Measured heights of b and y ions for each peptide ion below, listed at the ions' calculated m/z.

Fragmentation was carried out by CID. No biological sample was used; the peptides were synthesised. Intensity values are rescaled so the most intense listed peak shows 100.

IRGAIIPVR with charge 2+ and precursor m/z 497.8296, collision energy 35
175.119; 42 = y1
256.171; 2 = b5^2
270.192; 19 = b2
274.187; 4 = y2
299.208; 2 = y5^2
312.713; 3 = b6^2
327.214; 4 = b3
361.240; 11 = b7^2
363.237; 2 = y7^2
371.240; 32 = y3
398.251; 5 = b4
441.288; 20 = y8^2
484.324; 24 = y4
511.335; 15 = b5
597.408; 22 = y5
624.419; 78 = b6
668.445; 12 = y6
721.472; 4 = b7
725.467; 100 = y7
820.540; 50 = b8
881.568; 1 = y8

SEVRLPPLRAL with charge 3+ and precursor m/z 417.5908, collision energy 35
132.102; 1 = y1
180.124; 1 = y3^2
203.139; 1 = y2
217.082; 14 = b2
236.629; 1 = b4^2
236.666; 1 = y4^2
285.192; 6 = y5^2
293.171; 9 = b5^2
316.150; 1 = b3
333.719; 36 = y6^2
341.698; 52 = b6^2
359.240; 2 = y3
390.224; 8 = b7^2
390.261; 8 = y7^2
446.766; 1 = b8^2
468.311; 6 = y8^2
472.251; 9 = b4
472.324; 9 = y4
517.845; 100 = y9^2
524.817; 1 = b9^2
560.335; 2 = b10^2
569.377; 48 = y5
582.367; 4 = y10^2
585.336; 28 = b5
666.430; 5 = y6
682.388; 1 = b6
779.441; 1 = b7
779.514; 1 = y7

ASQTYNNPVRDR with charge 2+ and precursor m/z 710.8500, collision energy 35
287.135; 1 = b3
290.146; 7 = y2
378.709; 3 = y6^2
388.183; 4 = b4
435.731; 2 = y7^2
446.247; 1 = y3
517.262; 8 = y8^2
545.315; 1 = y4
551.246; 3 = b5
566.281; 1 = b10^2
567.786; 10 = y9^2
631.815; 5 = y10^2
642.368; 7 = y5
665.289; 3 = b6
675.331; 8 = y11^2
756.411; 4 = y6
779.332; 4 = b7
870.454; 3 = y7
876.385; 1 = b8
975.453; 2 = b9
1033.517; 1 = y8
1131.554; 11 = b10
1134.565; 1 = y9
1246.581; 100 = b11

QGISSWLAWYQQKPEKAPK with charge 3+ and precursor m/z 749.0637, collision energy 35
222.152; 1 = y4^2
244.166; 2 = y2
299.171; 2 = b3
315.203; 1 = y3
335.200; 1 = y6^2
386.203; 1 = b4
399.248; 1 = y7^2
443.298; 2 = y4
463.277; 1 = y8^2
473.235; 1 = b5
527.306; 2 = y9^2
572.340; 1 = y5
608.838; 8 = y10^2
659.315; 2 = b6
669.393; 6 = y6
701.878; 17 = y11^2
737.396; 100 = y12^2
772.399; 2 = b7
793.938; 21 = y13^2
797.488; 3 = y7
837.425; 2 = b14^2
843.436; 5 = b8
886.978; 24 = y14^2
901.947; 1 = b15^2
925.547; 2 = y8
930.494; 14 = y15^2
1029.515; 2 = b9
1050.039; 4 = b18^2
1053.605; 1 = y9
1059.062; 2 = y18^2
1192.579; 1 = b10
1216.668; 1 = y10
1320.637; 1 = b11
1402.748; 1 = y11
1448.696; 1 = b12
1473.785; 1 = y12
1586.869; 1 = y13
1802.886; 1 = b15

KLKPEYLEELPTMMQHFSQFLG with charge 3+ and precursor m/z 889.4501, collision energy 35
336.192; 7 = y3
370.281; 6 = b3
380.224; 1 = b6^2
418.208; 1 = y7^2
464.250; 8 = y4
467.334; 3 = b4
482.238; 2 = y8^2
501.287; 6 = b8^2
547.758; 3 = y9^2
551.282; 4 = y5
565.808; 15 = b9^2
596.377; 5 = b5
613.278; 16 = y10^2
622.350; 100 = b10^2
670.877; 7 = b11^2
698.351; 8 = y6
712.328; 43 = y12^2
721.401; 16 = b12^2
759.440; 17 = b6
768.871; 24 = y13^2
833.392; 22 = y14^2
835.410; 23 = y7
852.441; 40 = b14^2
872.524; 46 = b7
897.913; 1 = y15^2
916.470; 25 = b15^2
954.455; 3 = y16^2
963.468; 7 = y8
985.000; 11 = b16^2
1001.567; 10 = b8
1094.509; 20 = y9
1100.508; 3 = y18^2
1102.050; 86 = b18^2
1130.609; 14 = b9
1213.082; 5 = y20^2
1225.549; 10 = y10
1243.693; 40 = b10
1269.624; 5 = y21^2
1326.597; 3 = y11
1340.746; 1 = b11
1423.650; 25 = y12
1441.794; 2 = b12
1536.734; 7 = y13
1572.834; 1 = b13
1665.776; 1 = y14
1703.875; 1 = b14
1831.933; 1 = b15

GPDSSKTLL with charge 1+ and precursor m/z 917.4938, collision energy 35
270.108; 1 = b3
357.140; 1 = b4
444.173; 8 = b5
474.329; 5 = y4
561.361; 2 = y5
572.267; 27 = b6
648.393; 9 = y6
673.315; 25 = b7
763.420; 5 = y7
786.399; 100 = b8
860.472; 1 = y8

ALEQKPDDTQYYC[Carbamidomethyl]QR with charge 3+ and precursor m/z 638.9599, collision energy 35
185.128; 4 = b2
232.108; 1 = y3^2
285.666; 1 = b5^2
303.178; 6 = y2
314.171; 14 = b3
391.706; 1 = b7^2
395.171; 22 = y5^2
442.230; 11 = b4
449.219; 2 = b8^2
459.200; 11 = y6^2
463.208; 42 = y3
499.743; 13 = b9^2
509.724; 6 = y7^2
563.772; 54 = b10^2
567.238; 2 = y8^2
570.325; 14 = b5
624.751; 1 = y9^2
626.271; 79 = y4
645.304; 3 = b11^2
667.377; 1 = b6
673.278; 14 = y10^2
726.836; 11 = b12^2
737.325; 15 = y11^2
782.404; 2 = b7
789.335; 88 = y5
801.354; 23 = y12^2
806.851; 4 = b13^2
865.876; 100 = y13^2
870.880; 3 = b14^2
897.431; 8 = b8
917.393; 8 = y6
998.479; 11 = b9
1018.441; 1 = y7
1126.537; 13 = b10
1133.468; 1 = y8
1289.601; 3 = b11
1345.548; 1 = y10
1452.664; 1 = b12
1612.695; 1 = b13

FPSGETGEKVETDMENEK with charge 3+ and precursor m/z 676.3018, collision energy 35
245.128; 9 = b2
260.124; 1 = y4^2
276.155; 2 = y2
332.160; 4 = b3
383.158; 3 = y6^2
389.182; 2 = b4
390.198; 5 = y3
467.219; 1 = b9^2
498.203; 5 = y8^2
516.753; 12 = b10^2
518.225; 7 = b5
519.241; 8 = y4
581.275; 6 = b11^2
619.272; 6 = b6
650.281; 19 = y5
676.294; 1 = b7
676.306; 1 = y11^2
689.312; 6 = b13^2
704.817; 5 = y12^2
754.832; 2 = b14^2
755.341; 17 = y13^2
765.308; 11 = y6
805.336; 8 = b8
819.354; 2 = b15^2
819.862; 7 = y14^2
848.373; 21 = y15^2
866.356; 19 = y7
876.375; 4 = b16^2
891.889; 100 = y16^2
933.431; 9 = b9
940.415; 26 = y17^2
940.896; 26 = b17^2
995.399; 16 = y8
1032.500; 2 = b10
1094.467; 5 = y9
1161.542; 1 = b11
1222.562; 1 = y10
1351.605; 1 = y11
1408.626; 1 = y12
1637.700; 1 = b15
1638.716; 1 = y14

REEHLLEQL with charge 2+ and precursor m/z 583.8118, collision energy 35
260.160; 5 = y2
276.630; 1 = b4^2
286.151; 1 = b2
333.172; 5 = b5^2
389.714; 9 = b6^2
415.194; 3 = b3
441.240; 1 = y7^2
454.235; 18 = b7^2
502.287; 4 = y4
505.761; 1 = y8^2
518.265; 100 = b8^2
552.253; 10 = b4
615.371; 2 = y5
665.337; 19 = b5
752.430; 2 = y6
778.421; 26 = b6
881.473; 1 = y7
907.463; 22 = b7
1010.515; 1 = y8
1035.522; 1 = b8

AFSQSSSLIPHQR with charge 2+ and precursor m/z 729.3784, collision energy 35
219.113; 1 = b2
303.178; 2 = y2
306.145; 1 = b3
382.232; 1 = y6^2
434.203; 1 = b4
440.236; 1 = y3
469.264; 1 = y8^2
512.780; 1 = y9^2
521.235; 1 = b5
537.289; 100 = y4
576.810; 1 = y10^2
578.293; 1 = b11^2
608.267; 1 = b6
620.326; 6 = y11^2
642.323; 1 = b12^2
650.373; 10 = y5
693.860; 1 = y12^2
695.299; 1 = b7
763.457; 4 = y6
808.384; 6 = b8
850.489; 5 = y7
921.468; 19 = b9
937.521; 5 = y8
1018.520; 1 = b10
1024.553; 5 = y9
1152.612; 1 = y10
1155.579; 3 = b11
1239.644; 1 = y11
1283.638; 2 = b12
1386.712; 1 = y12

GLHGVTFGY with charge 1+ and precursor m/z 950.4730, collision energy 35
308.172; 5 = b3
365.193; 12 = b4
386.171; 2 = y3
464.262; 55 = b5
487.219; 1 = y4
565.309; 33 = b6
586.287; 2 = y5
643.309; 6 = y6
712.378; 100 = b7
769.399; 93 = b8
780.367; 71 = y7
893.452; 1 = y8

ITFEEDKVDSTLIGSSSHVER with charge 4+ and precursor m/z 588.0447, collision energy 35
175.119; 1 = y1
180.768; 1 = y4^3
202.119; 1 = y3^2
215.139; 6 = b2
238.789; 1 = y6^3
270.648; 1 = y4^2
286.807; 1 = y8^3
304.162; 1 = y2
314.164; 1 = y5^2
324.502; 1 = y9^3
357.680; 1 = y6^2
362.196; 1 = y10^3
362.207; 1 = b3
401.196; 3 = y7^2
403.230; 1 = y3
424.890; 1 = y12^3
429.707; 20 = y8^2
432.211; 1 = b7^2
481.745; 1 = b8^2
486.249; 27 = y9^2
491.250; 2 = b4
496.255; 1 = y14^3
539.259; 8 = b9^2
540.289; 4 = y4
542.791; 12 = y10^2
577.295; 7 = y16^3
582.775; 1 = b10^2
593.315; 1 = y11^2
620.293; 5 = b5
620.310; 5 = y17^3
627.321; 1 = y5
633.298; 3 = b11^2
636.831; 8 = y12^2
649.650; 1 = b18^3
663.324; 11 = y18^3
689.840; 5 = b12^2
694.344; 8 = y13^2
712.347; 100 = y19^3
714.353; 2 = y6
725.687; 2 = b20^3
735.320; 2 = b6
746.029; 31 = y20^3
746.383; 31 = b13^2
774.893; 3 = b14^2
801.385; 1 = y7
807.926; 2 = y15^2
818.409; 1 = b15^2
858.406; 2 = y8
863.415; 2 = b7
865.439; 1 = y16^2
905.441; 1 = b17^2
962.483; 1 = b8
971.490; 1 = y9
994.482; 1 = y18^2
1077.510; 1 = b9
1084.575; 1 = y10
1118.540; 1 = y20^2
1164.542; 1 = b10
1265.590; 1 = b11
1378.674; 1 = b12

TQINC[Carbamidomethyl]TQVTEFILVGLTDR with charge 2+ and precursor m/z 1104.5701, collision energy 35
343.198; 4 = b3
391.194; 6 = y3
457.241; 3 = b4
504.278; 7 = y4
517.306; 8 = y9^2
561.299; 100 = y5
581.827; 5 = y10^2
617.271; 9 = b5
632.351; 4 = y11^2
660.367; 33 = y6
718.319; 6 = b6
773.452; 60 = y7
796.438; 7 = y14^2
846.377; 12 = b7
876.453; 8 = y15^2
886.536; 36 = y8
933.475; 19 = y16^2
945.446; 30 = b8
990.017; 22 = y17^2
1033.604; 43 = y9
1046.494; 24 = b9
1162.647; 17 = y10
1175.536; 15 = b10
1263.694; 61 = y11
1322.604; 16 = b11
1362.763; 33 = y12
1435.689; 37 = b12
1490.821; 26 = y13
1548.773; 27 = b13
1591.869; 21 = y14
1647.841; 64 = b14
1704.863; 6 = b15
1751.900; 12 = y15
1817.947; 11 = b16
1865.943; 14 = y16
1918.994; 3 = b17
1979.027; 5 = y17

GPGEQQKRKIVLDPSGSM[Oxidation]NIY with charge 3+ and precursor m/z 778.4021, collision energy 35
295.165; 1 = y2
341.146; 1 = b4
363.182; 1 = b7^2
409.208; 1 = y3
441.233; 1 = b8^2
469.204; 1 = b5
505.281; 1 = b9^2
556.244; 1 = y4
561.823; 4 = b10^2
597.263; 1 = b6
611.357; 8 = b11^2
667.899; 22 = b12^2
700.297; 1 = y6
725.358; 100 = b7
725.412; 100 = b13^2
787.329; 1 = y7
817.455; 8 = b15^2
845.965; 7 = b16^2
881.459; 1 = b8
884.382; 42 = y8
889.481; 10 = b17^2
962.999; 26 = b18^2
997.030; 3 = y17^2
999.409; 8 = y9
1020.021; 78 = b19^2
1061.552; 1 = y18^2
1076.563; 19 = b20^2
1090.062; 1 = y19^2
1112.493; 1 = y10
1122.638; 1 = b10
1211.561; 1 = y11
1221.706; 1 = b11
1324.645; 1 = y12
1334.790; 1 = b12
1449.817; 3 = b13
1452.740; 1 = y13
1546.870; 1 = b14